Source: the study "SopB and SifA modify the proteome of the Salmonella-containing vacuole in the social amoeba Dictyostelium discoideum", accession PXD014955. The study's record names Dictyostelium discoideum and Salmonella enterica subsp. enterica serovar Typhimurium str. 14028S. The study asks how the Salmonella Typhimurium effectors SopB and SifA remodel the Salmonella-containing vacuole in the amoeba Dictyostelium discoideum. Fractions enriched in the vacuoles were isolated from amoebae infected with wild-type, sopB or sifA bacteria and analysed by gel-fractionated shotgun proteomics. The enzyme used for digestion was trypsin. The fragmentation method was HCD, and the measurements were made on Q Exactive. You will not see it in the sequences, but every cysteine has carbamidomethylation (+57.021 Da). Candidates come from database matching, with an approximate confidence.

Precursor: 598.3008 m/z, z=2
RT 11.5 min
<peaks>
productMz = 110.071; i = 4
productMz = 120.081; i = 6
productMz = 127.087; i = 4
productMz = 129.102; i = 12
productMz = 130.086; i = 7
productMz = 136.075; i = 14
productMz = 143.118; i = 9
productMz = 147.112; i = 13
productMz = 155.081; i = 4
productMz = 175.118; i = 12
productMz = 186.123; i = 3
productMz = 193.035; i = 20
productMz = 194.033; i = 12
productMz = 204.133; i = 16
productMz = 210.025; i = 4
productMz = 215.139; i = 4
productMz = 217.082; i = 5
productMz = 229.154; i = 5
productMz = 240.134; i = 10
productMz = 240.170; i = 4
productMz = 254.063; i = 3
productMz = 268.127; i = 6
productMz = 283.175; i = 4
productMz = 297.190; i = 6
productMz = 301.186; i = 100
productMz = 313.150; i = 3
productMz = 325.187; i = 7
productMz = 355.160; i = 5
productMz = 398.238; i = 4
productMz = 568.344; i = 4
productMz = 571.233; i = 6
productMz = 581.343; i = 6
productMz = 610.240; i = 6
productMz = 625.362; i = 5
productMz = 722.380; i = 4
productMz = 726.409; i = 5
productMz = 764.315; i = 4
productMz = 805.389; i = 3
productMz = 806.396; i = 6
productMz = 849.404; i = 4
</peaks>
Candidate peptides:
* (pyro)-QGVSDTGPGIPGK - 99%
Modifications: cyclisation to pyroglutamate on the N-terminus; Intensity explained: 64%; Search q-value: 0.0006; Protein: PH domain-containing protein (DDB_G0272765, Q86L43); Taxon: Dictyostelium discoideum; Residues whose order the peaks leave open: Q1-V3, P8-I10
Fragment ions: [(301.186, "y3"), (204.133, "y2"), (147.112, "y1"), (129.102, "y1-H2O"), (240.134, "a3"), (325.187, "internal GPGI"), (130.086, "y1-NH3"), (268.127, "b3"), (610.240, "b7-H2O"), (571.233, "b6"), (625.362, "y7"), (355.160, "b4"), (726.409, "y8"), (217.082, "internal DT"), (568.344, "y6"), (155.081, "internal GP"), (764.315, "b9-H2O"), (283.175, "y3-H2O"), (127.087, "internal GP-CO"), (313.150, "internal TGPG"), (186.123, "y2-H2O")]